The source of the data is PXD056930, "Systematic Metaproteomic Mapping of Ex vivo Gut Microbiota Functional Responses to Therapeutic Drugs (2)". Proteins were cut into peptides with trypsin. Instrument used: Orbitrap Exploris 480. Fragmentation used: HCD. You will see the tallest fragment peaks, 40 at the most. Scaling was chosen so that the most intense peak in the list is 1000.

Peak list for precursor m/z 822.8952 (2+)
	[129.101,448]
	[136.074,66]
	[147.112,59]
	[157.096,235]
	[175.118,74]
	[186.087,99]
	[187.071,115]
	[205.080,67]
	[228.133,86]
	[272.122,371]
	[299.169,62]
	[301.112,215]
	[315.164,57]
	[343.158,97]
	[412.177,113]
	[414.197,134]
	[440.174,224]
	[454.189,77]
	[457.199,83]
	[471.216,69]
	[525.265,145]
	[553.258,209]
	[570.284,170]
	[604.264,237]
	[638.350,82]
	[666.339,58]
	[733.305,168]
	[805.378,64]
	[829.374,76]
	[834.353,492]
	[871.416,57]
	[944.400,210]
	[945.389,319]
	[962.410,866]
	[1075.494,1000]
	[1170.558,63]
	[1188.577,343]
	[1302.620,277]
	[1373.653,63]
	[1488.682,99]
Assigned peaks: 205.080 = y2 +AD | 604.264 = y6 | 733.305 = y7 +E | 834.353 = y8 +T | 962.410 = y9 +Q | 1075.494 = y10 +I | 1188.577 = y11 +L | 1302.620 = y12 +N | 1373.653 = y13 +A | 1488.682 = y14 +D | 157.096 = b2 +GV | 272.122 = b3 +D | 343.158 = b4 +A | 457.199 = b5 +N | 570.284 = b6 +L | 187.071 = y2-H2O | 944.400 = y9-H2O | 945.389 = y9-NH3 | 1170.558 = y11-H2O | 440.174 = b5-NH3 | 553.258 = b6-NH3 | 666.339 = b7-NH3 | 129.101 = a2 | 315.164 = a4 | 186.087 = internal AN | 228.133 = internal NL | 299.169 = internal ANL | 301.112 = internal DAN | 414.197 = internal DANL
Ranked matches: {"GVDANLIQTEGRGEAD": "99%"}
Molecular formula: C66H109N21O28
Precursor error: +0.5 ppm
Matched intensity: 89%
Bonds covered: 10 of 15
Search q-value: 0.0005
Precursor neutral mass: 1643.776 Da
Stretches of unproven order: G1-V2, G11-E14, A15-D16